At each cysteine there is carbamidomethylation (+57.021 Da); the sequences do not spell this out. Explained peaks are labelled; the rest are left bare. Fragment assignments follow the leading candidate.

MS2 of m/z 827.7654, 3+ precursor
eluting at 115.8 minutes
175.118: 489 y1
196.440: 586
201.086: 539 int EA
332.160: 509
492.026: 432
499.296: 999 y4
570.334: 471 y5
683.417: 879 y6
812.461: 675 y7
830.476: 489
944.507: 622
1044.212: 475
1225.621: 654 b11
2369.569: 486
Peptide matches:
1) LQEANARLEAELAEMELAPVQR [90%]
Modifications: none; Matched intensity: 57%; Backbone bonds with an ion: 6 of 21; Protein match: LLGL scribble cell polarity complex component 2 (LLGL2, A0A671VEN7); Protein positions: 673-694

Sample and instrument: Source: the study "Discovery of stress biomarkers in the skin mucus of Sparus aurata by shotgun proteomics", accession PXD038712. The sample originates from Sparus aurata. Recorded for this sample: material: skin mucus; treatment: hypoxia. Digestion of the proteins employed trypsin. Data were collected on Q Exactive.